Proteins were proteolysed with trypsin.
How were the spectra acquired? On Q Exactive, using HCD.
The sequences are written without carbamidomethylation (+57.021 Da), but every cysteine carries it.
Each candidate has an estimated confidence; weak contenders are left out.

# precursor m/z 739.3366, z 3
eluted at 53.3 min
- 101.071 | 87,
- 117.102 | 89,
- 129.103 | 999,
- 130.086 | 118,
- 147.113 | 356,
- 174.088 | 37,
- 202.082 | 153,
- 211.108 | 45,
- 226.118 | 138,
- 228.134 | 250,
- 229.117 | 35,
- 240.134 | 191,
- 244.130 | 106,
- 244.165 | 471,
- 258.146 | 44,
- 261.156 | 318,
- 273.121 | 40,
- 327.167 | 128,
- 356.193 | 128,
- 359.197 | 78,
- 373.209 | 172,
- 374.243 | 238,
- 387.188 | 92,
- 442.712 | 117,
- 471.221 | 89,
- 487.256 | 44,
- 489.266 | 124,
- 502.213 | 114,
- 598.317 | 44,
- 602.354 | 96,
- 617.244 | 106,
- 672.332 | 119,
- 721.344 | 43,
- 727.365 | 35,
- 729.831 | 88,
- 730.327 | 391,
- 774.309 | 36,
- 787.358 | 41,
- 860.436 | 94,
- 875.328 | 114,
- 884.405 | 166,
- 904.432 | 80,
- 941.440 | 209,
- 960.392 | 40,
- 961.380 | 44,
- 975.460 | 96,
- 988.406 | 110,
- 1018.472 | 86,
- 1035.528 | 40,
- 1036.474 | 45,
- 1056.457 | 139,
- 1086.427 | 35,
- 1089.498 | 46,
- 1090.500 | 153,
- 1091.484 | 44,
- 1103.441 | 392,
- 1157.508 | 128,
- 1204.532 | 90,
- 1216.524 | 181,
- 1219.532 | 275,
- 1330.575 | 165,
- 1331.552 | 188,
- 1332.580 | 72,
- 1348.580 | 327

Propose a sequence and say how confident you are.
1. VQQLEEM[Oxidation]GQTDGPDGQNPEK	90%

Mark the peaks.
129.103 is y1-H2O; 147.113 is y1; 228.134 is b2; 941.440 is y9; 373.209 is y3; 884.405 is y8; 1056.457 is y10; 356.193 is b3; 1157.508 is y11; 672.332 is y6; 130.086 is y1-NH3; 442.712 is y8(2+); 244.130 is y4(2+); 471.221 is y9(2+); 101.071 is imm Q; 1332.580 is b12; 211.108 is b2-NH3; 598.317 is b5; 258.146 is y2-H2O; 487.256 is y4; 787.358 is y7; 727.365 is b6

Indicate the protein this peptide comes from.
Fanconi anemia group I protein (FANCI, B0I564, Gallus gallus), residues 853 to 872.